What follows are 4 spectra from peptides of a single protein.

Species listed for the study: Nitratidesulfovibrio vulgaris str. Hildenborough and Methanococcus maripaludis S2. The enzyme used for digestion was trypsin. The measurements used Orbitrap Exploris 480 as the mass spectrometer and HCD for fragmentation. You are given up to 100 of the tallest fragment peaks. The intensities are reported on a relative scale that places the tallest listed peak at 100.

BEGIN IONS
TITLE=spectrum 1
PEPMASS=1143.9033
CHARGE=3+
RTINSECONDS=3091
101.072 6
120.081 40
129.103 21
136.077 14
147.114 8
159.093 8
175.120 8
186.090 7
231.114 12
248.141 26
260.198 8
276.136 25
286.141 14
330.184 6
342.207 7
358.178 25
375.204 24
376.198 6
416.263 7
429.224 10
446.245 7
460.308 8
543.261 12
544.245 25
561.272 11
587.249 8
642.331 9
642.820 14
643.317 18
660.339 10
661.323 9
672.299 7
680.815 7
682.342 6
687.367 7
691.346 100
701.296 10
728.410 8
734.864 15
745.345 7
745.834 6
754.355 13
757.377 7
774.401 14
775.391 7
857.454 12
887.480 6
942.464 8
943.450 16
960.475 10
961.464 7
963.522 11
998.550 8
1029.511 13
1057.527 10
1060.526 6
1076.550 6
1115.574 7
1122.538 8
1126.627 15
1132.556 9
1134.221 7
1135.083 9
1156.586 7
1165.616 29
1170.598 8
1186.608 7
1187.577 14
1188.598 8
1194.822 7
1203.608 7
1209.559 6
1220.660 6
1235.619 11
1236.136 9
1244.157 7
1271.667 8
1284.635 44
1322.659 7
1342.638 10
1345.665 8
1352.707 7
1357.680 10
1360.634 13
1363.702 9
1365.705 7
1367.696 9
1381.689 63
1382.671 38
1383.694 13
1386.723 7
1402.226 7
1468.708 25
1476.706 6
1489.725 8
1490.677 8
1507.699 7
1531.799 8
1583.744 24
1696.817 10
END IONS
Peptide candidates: {"QFVADVNWGDLDFLLIDSPPGTGDEHMTVLK": "high, 99%"}
Fragment assignments: y1 147.114 | y2 260.198 | y4 460.308 | y6 728.410 | y7 857.454 | y9 1029.511 | y11 1187.577 | y12 1284.635 | y12^2 642.820 | y13 1381.689 | y13^2 691.346 | y14 1468.708 | y14^2 734.864 | y15 1583.744 | y16 1696.817 | y23^2 1235.619 | b2 276.136 | b3 375.204 | b4 446.245 | b5 561.272 | b6 660.339 | b8 960.475 | b12 1360.634 | b13 1507.699 | y1-18 129.103 | y13-18^2 682.342 | b3-17 358.178 | b5-18 543.261 | b5-17 544.245 | b6-18 642.331 | b6-17 643.317 | b8-18 942.464 | b8-17 943.450 | b13-17 1490.677 | b27-18^2 1476.706 | a1 101.072 | a2 248.141 | int VAD 286.141 | int LID 342.207 | imm. F 120.081 | imm. W 159.093

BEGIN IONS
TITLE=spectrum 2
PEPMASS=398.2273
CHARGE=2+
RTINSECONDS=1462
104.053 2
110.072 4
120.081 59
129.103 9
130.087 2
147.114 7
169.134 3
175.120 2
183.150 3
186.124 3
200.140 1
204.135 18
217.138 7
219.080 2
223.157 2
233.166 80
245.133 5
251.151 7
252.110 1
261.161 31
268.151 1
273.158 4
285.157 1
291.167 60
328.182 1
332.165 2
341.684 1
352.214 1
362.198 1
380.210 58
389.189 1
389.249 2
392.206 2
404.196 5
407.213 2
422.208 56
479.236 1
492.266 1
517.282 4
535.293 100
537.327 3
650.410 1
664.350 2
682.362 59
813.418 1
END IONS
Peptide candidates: {"LFIMSGK": "high, 99%"}
Fragment assignments: y1 147.114 | y2 204.135 | y3 291.167 | y4 422.208 | y5 535.293 | y5^2 268.151 | y6 682.362 | y6^2 341.684 | b2 261.161 | y1-18 129.103 | y1-17 130.087 | y2-18 186.124 | y3-18 273.158 | y4-18 404.196 | y5-18 517.282 | y6-18 664.350 | a2 233.166 | int IM-28 217.138 | int MS 219.080 | int IM 245.133 | int IMS 332.165 | int IMSG 389.189 | int FIMS 479.236 | imm. M 104.053 | imm. F 120.081

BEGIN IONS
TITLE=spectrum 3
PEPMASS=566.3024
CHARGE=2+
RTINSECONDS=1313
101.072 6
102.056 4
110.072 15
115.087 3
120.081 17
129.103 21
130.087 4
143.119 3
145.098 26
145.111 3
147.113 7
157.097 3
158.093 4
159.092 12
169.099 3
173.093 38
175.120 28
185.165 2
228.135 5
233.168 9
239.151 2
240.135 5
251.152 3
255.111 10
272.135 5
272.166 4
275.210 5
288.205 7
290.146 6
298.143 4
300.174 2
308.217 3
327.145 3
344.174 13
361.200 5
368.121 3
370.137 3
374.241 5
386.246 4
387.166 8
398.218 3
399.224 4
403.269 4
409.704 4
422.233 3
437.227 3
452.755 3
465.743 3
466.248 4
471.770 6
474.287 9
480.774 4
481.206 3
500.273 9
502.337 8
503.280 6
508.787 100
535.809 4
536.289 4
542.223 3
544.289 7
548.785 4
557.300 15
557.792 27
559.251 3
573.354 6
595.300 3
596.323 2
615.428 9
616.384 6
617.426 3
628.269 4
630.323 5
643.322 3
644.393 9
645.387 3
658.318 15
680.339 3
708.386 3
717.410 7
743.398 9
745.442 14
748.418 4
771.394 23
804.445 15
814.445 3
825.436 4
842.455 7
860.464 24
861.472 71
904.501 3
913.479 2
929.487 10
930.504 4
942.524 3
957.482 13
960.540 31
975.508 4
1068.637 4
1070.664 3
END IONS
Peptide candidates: {"DRDTAVLWR": "high, 99%"}
Fragment assignments: y1 175.120 | y2 361.200 | y3 474.287 | y4 573.354 | y5 644.393 | y6 745.442 | y7 860.464 | y8^2 508.787 | b2 272.135 | b3 387.166 | b5 559.251 | b6 658.318 | b7 771.394 | b8 957.482 | y1-17 158.093 | y2-17 344.174 | y7-18 842.455 | y8-17^2 500.273 | b2-17 255.111 | b3-17 370.137 | b5-17 542.223 | a6 630.323 | a8 929.487 | precursor-18^2 557.300 | precursor-17^2 557.792 | int LW 300.174 | imm. W 159.092
Looks chimeric with: TAVGSTLENLK, 2+, precursor 566.82. Ions: y1 147.113 | b2 173.093 | y3 374.241 | y7 804.445 | y8 861.472 | y9 960.540

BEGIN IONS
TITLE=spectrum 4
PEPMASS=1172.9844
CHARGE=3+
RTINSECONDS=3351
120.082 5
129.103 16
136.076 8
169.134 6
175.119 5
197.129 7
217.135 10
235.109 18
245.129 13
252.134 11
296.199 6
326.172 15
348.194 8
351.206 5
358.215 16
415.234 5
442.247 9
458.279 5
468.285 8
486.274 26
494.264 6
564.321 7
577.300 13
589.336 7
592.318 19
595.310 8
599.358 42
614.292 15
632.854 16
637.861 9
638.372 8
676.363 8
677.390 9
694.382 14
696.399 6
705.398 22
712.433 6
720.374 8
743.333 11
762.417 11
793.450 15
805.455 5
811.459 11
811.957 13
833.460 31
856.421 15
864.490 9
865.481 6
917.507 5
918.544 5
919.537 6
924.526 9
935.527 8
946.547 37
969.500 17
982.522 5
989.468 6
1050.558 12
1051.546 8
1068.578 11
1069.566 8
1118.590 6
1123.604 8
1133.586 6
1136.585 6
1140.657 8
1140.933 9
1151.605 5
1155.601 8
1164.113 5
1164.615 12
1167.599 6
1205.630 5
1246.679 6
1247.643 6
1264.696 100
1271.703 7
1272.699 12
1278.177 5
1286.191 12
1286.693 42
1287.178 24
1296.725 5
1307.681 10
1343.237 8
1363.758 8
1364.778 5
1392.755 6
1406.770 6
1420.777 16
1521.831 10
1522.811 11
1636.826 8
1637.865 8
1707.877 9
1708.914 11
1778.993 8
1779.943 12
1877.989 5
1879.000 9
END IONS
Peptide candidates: {"YALPFLGAIPLDPATVVAADTGVPVVLLEGDSHAK": "high, 99%"}
Fragment assignments: y4 442.247 | y6 614.292 | y7 743.333 | y8 856.421 | y9 969.500 | y10 1068.578 | y12 1264.696 | y12^2 632.854 | y13 1363.758 | y14 1420.777 | y15 1521.831 | y16 1636.826 | y17 1707.877 | y19 1877.989 | y23^2 1123.604 | y26^2 1286.191 | y29^2 1406.770 | b2 235.109 | b3 348.194 | b5 592.318 | b6 705.398 | b7 762.417 | b8 833.460 | b9 946.547 | b12 1271.703 | y1-18 129.103 | y10-18 1050.558 | y10-17 1051.546 | y12-18 1246.679 | y12-17 1247.643 | b15-18 1522.811 | a5 564.321 | a9 918.544 | int VP-28 169.134 | int VP 197.129 | int PF-28 217.135 | int PF 245.129 | int VPV 296.199 | int PLD 326.172 | int LPF 358.215 | int PFLG 415.234 | int PATVV 468.285 | int PFLGA 486.274 | int PLDPA 494.264 | int PLDPAT 595.310 | int PFLGAI 599.358 | imm. F 120.082 | imm. Y 136.076 | y19 M+1 1879.000

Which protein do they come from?
Iron-sulfur cluster carrier protein (DVU_1847, Q72AZ3, Nitratidesulfovibrio vulgaris).

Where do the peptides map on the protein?
LFIMSGK (40-46), DRDTAVLWR (120-128), QFVADVNWGDLDFLLIDSPPGTGDEHMTVLK (138-168), YALPFLGAIPLDPATVVAADTGVPVVLLEGDSHAK (237-271).

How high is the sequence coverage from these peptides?
Coverage 28% (82/297 residues).